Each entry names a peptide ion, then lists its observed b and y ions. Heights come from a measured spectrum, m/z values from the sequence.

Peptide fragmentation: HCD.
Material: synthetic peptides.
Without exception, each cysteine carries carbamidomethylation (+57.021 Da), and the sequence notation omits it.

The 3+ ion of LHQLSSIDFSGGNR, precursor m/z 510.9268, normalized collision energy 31
175.119 553 y1
245.622 53 y5++
251.150 385 b2
319.156 85 y6++
346.183 295 y3
379.209 324 b3
390.224 25 b7++
403.205 534 y4
433.212 28 y8++
447.738 5 b8++
490.237 999 y5
492.293 576 b4
576.786 48 y11++
579.325 251 b5
637.305 378 y6
666.357 270 b6
752.332 396 y7
779.441 39 b7
894.468 329 b8

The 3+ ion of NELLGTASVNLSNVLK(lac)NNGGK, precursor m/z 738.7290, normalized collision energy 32
147.113 666 y1
204.134 386 y2
244.093 979 b2
261.156 570 y3
345.182 26 y6++
357.177 999 b3
375.199 88 y4
401.725 112 y7++
489.242 453 y5
508.280 144 y9++
608.338 159 y11++
665.360 239 y12++
689.358 94 y6
802.442 854 y7
901.510 392 y8
1015.553 138 y9
1102.585 245 y10
1215.669 368 y11

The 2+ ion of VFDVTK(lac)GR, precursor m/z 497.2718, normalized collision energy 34
175.119 112 y1
232.140 68 y2
247.144 86 b2
362.171 119 b3
410.216 67 b7++
432.257 74 y3
533.304 317 y4
632.373 334 y5
747.400 999 y6
819.425 14 b7
894.468 276 y7

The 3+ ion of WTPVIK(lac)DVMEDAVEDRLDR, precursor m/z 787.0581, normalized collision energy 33
175.119 253 y1
280.169 51 y4++
288.134 109 b2
290.146 13 y2
337.683 35 y5++
403.230 28 y3
484.255 13 b4
487.257 234 y8++
544.770 31 y9++
559.331 80 y4
597.340 13 b5
609.291 42 y10++
674.358 30 y5
674.812 117 y11++
724.346 320 y12++
781.859 467 y13++
881.917 596 y14++
938.459 779 y15++
973.506 94 y8
987.994 245 y16++
1036.520 999 y17++
1087.044 44 y18++
1088.533 25 y9
1093.028 9 b18++
1217.576 8 y10
1348.616 12 y11

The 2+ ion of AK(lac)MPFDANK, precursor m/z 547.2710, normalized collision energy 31
147.113 202 y1
261.156 128 y2
272.160 999 b2
297.648 2 y5++
332.193 159 y3
346.174 67 y6++
403.201 163 b3
411.694 14 y7++
417.197 30 b7++
447.220 100 y4
474.218 5 b8++
511.752 21 y8++
594.288 74 y5
647.322 125 b5
691.341 671 y6
762.349 9 b6
822.381 398 y7
1022.498 5 y8

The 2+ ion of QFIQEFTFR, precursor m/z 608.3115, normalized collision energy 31
175.119 922 y1
276.134 170 b2
285.655 23 y4++
322.187 673 y2
389.218 120 b3
414.206 31 y6++
423.235 149 y3
570.303 224 y4
646.320 14 b5
699.346 399 y5
793.388 48 b6
827.405 999 y6
940.489 771 y7
1087.557 64 y8

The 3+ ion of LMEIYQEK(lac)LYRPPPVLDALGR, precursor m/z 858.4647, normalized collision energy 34
175.119 465 y1
232.140 38 y2
245.132 502 b2
374.174 506 b3
416.262 450 y4
469.277 90 y9++
517.803 46 y10++
531.289 37 y5
595.854 52 y11++
650.322 41 b5
677.385 122 y12++
733.928 133 y13++
743.441 189 y7
833.986 217 y14++
840.494 69 y8
898.507 289 y15++
937.547 88 y9
962.536 378 y16++
1034.599 632 y10
1044.068 999 y17++
1100.610 343 y18++
1165.131 584 y19++
1230.651 108 y20++

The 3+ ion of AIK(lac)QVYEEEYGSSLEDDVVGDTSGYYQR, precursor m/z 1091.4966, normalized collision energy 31
175.119 153 y1
185.128 28 b2
303.178 143 y2
385.245 270 b3
388.221 2 b6++
437.706 5 y7++
452.742 1 b7++
466.241 336 y3
513.303 156 b4
517.264 19 b8++
573.265 29 y10++
581.785 20 b9++
612.372 323 b5
622.799 3 y11++
629.304 92 y4
663.317 26 b10++
686.326 240 y5
691.827 35 b11++
735.343 21 b12++
737.826 2 y13++
773.358 196 y6
775.435 115 b6
802.347 5 y14++
835.401 12 b14++
858.889 4 y15++
874.405 253 y7
902.405 13 y16++
904.477 83 b7
974.432 3 y18++
989.432 191 y8
1014.950 2 b17++
1033.520 78 b8
1046.454 999 y9
1055.964 9 y19++
1064.484 7 b18++
1120.485 4 y20++
1142.529 6 b20++
1145.522 503 y10
1162.563 127 b9
1185.006 2 y21++
1244.591 54 y11
1250.566 3 b22++
1322.593 1 b24++
1325.626 54 b10
1331.059 2 y23++
1359.618 32 y12
1382.647 18 b11
1469.679 20 b12
1474.645 81 y13
1603.687 39 y14
1669.796 2 b14
1716.771 3 y15
1803.803 3 y16
1890.835 4 y17
1947.857 2 y18

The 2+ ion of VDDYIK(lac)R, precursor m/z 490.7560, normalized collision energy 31
175.119 312 y1
215.103 461 b2
330.130 300 b3
375.235 353 y2
403.700 3 b6++
441.222 20 y6++
488.319 467 y3
493.193 22 b4
606.277 8 b5
651.382 559 y4
766.409 981 y5
806.393 2 b6
881.436 999 y6

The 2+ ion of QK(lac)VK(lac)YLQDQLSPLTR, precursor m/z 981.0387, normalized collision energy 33
175.119 305 y1
276.167 110 y2
329.182 701 b2
389.251 33 y3
428.250 482 b3
486.303 720 y4
573.336 536 y5
628.366 120 b4
686.420 183 y6
814.478 715 y7
929.505 459 y8
1057.564 680 y9
1170.648 929 y10
1333.711 999 y11
1533.827 697 y12
1632.896 505 y13

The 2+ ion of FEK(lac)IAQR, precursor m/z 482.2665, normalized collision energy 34
175.119 324 y1
277.118 116 b2
303.178 115 y2
344.211 36 y5++
374.215 579 y3
408.732 15 y6++
477.234 186 b3
487.299 685 y4
687.415 999 y5
816.457 374 y6

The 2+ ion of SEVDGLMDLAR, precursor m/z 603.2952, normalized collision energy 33
175.119 340 y1
217.082 869 b2
246.156 49 y2
316.150 112 b3
359.240 275 y3
474.267 132 y4
605.308 453 y5
718.392 112 y6
775.413 728 y7
890.440 999 y8
989.508 506 y9

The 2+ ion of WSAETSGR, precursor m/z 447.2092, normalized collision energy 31
175.119 310 y1
232.140 94 y2
274.119 168 b2
319.172 204 y3
345.156 37 b3
420.220 426 y4
474.198 27 b4
549.263 315 y5
620.300 798 y6
662.278 8 b6
707.332 999 y7

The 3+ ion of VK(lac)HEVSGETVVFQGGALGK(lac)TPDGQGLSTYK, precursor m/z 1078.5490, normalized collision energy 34
147.113 125 y1
300.192 87 b2
310.176 118 y2
411.224 51 y3
437.251 114 b3
498.256 278 y4
520.256 128 b9++
533.264 91 y10++
566.293 180 b4
569.791 119 b10++
583.788 57 y11++
611.340 68 y5
619.325 45 b11++
665.362 311 b5
668.361 232 y6
752.394 150 b6
853.441 348 y8
938.458 290 b8
968.468 137 y9
1039.505 235 b9
1065.521 999 y10
1138.574 307 b10
1166.569 584 y11
1237.642 464 b11
1366.685 122 y12
1368.696 67 b26++
1384.711 141 b12
1423.706 438 y13
1512.769 56 b13
1536.790 67 y14
1697.849 58 b16
1721.870 85 y17